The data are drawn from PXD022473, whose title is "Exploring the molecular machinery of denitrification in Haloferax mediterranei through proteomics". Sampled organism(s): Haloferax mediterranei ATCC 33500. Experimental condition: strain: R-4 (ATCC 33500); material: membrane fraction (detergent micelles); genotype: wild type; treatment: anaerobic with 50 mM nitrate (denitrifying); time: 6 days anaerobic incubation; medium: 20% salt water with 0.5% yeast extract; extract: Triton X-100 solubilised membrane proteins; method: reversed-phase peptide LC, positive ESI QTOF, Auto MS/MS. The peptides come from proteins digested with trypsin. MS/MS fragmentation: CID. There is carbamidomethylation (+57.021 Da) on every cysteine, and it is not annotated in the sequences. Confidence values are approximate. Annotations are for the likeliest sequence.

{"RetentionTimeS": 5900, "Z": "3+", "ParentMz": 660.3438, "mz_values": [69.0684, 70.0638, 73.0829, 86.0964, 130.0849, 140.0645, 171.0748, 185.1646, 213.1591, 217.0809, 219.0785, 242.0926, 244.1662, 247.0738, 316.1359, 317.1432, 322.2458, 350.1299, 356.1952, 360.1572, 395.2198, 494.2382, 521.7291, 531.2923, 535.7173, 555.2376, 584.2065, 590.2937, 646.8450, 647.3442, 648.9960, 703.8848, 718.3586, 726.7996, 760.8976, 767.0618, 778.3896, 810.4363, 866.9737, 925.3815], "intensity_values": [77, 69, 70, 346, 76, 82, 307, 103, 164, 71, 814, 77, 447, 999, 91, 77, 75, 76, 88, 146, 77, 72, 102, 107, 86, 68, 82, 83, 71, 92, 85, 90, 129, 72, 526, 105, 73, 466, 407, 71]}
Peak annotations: y2 = 244.17, y11(2+) = 590.29, y12(2+) = 646.85, y14(2+) = 760.90, y15(2+) = 810.44, y16(2+) = 866.97, b2 = 247.07, b3 = 360.16, y1-NH3 = 130.08, a2 = 219.08, internal LV-CO = 185.16, internal LV = 213.16, immonium P = 70.06, immonium L/I = 86.10, y12(2+) isotope = 647.34
Shortlist:
#1 DMLVDLLAEHDVDVAVPK	90%
Chemical formula: C87H143N21O29S
Calculated mass: 1978.0081 Da
Error: +0.7 ppm
Matched intensity: 68%
Bonds covered: 6 of 17
Source protein: Aminotransferase (avtA, I3R379)
Residues: 303-320
Organism: Haloferax mediterranei
Order not fixed by the main ion series: D1-M2, D5-L6, A8-V16, P17-K18